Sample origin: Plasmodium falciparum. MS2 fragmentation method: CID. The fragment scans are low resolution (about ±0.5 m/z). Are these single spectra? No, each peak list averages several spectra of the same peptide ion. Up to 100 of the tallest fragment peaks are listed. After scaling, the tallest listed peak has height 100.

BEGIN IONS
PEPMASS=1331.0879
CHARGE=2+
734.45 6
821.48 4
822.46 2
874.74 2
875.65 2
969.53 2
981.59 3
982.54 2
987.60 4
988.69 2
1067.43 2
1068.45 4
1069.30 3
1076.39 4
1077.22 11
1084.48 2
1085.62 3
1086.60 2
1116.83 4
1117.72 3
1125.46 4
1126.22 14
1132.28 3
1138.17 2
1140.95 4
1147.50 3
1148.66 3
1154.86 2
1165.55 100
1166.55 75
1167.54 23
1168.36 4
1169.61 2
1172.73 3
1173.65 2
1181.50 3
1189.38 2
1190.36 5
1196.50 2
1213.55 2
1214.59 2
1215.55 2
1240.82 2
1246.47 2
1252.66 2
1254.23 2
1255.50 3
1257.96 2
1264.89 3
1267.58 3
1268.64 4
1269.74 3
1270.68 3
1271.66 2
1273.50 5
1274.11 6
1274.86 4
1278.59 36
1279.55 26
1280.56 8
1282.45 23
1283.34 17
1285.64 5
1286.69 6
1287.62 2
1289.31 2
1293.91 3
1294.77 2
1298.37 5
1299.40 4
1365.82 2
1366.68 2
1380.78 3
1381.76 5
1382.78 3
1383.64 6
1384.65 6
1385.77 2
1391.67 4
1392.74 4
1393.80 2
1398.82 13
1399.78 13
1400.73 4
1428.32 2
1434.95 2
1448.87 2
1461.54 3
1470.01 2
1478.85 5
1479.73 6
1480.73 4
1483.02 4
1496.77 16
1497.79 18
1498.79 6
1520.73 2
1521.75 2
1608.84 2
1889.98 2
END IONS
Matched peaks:
734.45,y7
821.48,y8 +S
981.59,y9 +C[Carbamidomethyl]
1068.45,y10 +S
1165.55,y11 +P
1278.59,y12 +L
1391.67,y13 +I
1077.22,y19++
1270.68,b11
1383.64,b12 +I
1496.77,b13 +L
1147.50,y11-H2O
1172.73,b11-H3PO4
1252.66,b11-H2O
1285.64,b12-H3PO4
1398.82,b13-H3PO4
1478.85,b13-H2O
1479.73,b13-NH3
1282.45,p-H3PO4++
822.46,y8 isotope
982.54,y9 isotope
1069.30,y10 isotope
1166.55,y11 isotope
1173.65,b11-H3PO4 isotope
1271.66,b11 isotope
1279.55,y12 isotope
1384.65,b12 isotope
1392.74,y13 isotope
1399.78,b13-H3PO4 isotope
1480.73,b13-NH3 isotope
1497.79,b13 isotope
Interpretation: AIVQPTYNS[Phospho]SEILPSC[Carbamidomethyl]SPSGC[Carbamidomethyl]ASR
How sure: 0.50
Other candidates: AIVQPTYNSS[Phospho]EILPSC[Carbamidomethyl]SPSGC[Carbamidomethyl]ASR, 0.35; AIVQPT[Phospho]YNSSEILPSC[Carbamidomethyl]SPSGC[Carbamidomethyl]ASR, 0.10